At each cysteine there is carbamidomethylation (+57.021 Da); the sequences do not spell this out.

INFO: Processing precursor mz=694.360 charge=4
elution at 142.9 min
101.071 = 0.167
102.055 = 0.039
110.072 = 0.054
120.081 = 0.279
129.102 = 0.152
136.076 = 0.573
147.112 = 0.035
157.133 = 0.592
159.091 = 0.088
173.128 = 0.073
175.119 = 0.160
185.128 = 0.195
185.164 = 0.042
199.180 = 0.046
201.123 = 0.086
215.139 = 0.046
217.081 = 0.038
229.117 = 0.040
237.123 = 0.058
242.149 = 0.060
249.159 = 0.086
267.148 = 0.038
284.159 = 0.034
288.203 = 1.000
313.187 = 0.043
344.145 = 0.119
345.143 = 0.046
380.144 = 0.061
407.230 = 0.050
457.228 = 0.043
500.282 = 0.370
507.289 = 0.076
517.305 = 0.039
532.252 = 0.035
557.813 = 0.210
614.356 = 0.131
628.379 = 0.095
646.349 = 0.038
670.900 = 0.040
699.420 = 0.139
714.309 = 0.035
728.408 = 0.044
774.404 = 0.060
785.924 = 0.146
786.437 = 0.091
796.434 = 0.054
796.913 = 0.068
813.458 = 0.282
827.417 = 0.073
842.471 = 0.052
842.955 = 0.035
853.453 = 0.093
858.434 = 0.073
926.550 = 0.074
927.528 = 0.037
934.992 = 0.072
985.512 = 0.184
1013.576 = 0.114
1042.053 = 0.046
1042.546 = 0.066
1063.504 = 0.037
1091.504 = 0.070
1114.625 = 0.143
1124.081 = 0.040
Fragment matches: 288.203: y2; 157.133: a2; 136.076: imm(Y); 500.282: y4; 813.458: y7; 557.813: y10²⁺; 185.128: b2; 985.512: y17²⁺; 101.071: imm(Q); 175.119: y1; 1114.625: y10; 699.420: y6; 614.356: y11²⁺; 1013.576: y9; 628.379: y5; 853.453: y15²⁺; 201.123: int. SI; 507.289: y9²⁺; 926.550: y8; 173.128: int. SI-CO; 934.992: y16²⁺; 796.913: y14²⁺; 1042.546: y18²⁺ iso1; 380.144: int. TDY; 242.149: int. LQ; 796.434: y7-NH3; 407.230: y7²⁺; 345.143: int. QTD; 1042.053: y18²⁺; 215.139: int. IT; 728.408: y13²⁺; 313.187: b3; 229.117: int. DL; 670.900: y12²⁺; 217.081: int. TD
Candidate: ALQTDYITYIDDLLTSINAKPDLR with a sodium ion in place of a proton (+21.982 Da) (unlocalised), probability 90%
Protein's organism: Mus musculus; Precursor neutral mass: 2773.411 Da

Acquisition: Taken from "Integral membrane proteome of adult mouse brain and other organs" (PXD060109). Origin (species): Mus musculus. Conditions of this sample: genotype: wild type; material: lung; extract: integral membrane fraction (carbonate-extracted); time: adult. Enzyme used for proteolysis: trypsin.